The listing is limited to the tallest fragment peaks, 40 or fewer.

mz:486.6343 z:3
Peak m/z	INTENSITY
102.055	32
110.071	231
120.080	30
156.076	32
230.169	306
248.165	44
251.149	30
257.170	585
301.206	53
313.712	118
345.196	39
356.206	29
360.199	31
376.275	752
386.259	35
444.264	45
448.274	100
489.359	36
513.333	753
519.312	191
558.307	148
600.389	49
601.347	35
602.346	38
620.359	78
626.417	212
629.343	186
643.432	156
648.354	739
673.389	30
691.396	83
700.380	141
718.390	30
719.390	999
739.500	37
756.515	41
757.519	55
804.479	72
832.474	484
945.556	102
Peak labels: 102.055 imm(E), 110.071 imm(H), 120.080 imm(F), 230.169 intact tag, 251.149 int. LH, 257.170 y2^2, 301.206 b1, 313.712 y3^2, 376.275 y1, 448.274 b2, 513.333 y2, 519.312 b3, 620.359 a4, 626.417 y3, 648.354 b4, 691.396 a5, 719.390 b5, 739.500 y4, 804.479 a6, 832.474 b6, 945.556 b7
Leading candidate: [TMT6plex]-AFAEALLHK[TMT6plex] (confidence 0.99)
Molecular formula: C63[13C]8H114N14[15N]2O16 | Calculated mass: 1456.8808 Da | Mass error: +0.2 ppm | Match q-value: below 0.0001 | Protein match: 15-hydroxyprostaglandin dehydrogenase [NAD(+)] (HIBADH, A0ABI7WT88) | Residues: 55-63 | Organism: Felis catus | Neutral mass: 1456.881 Da

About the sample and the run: Organism(s): Felis catus. The protease used was trypsin. The experiment used Orbitrap Fusion Lumos as its mass spectrometer.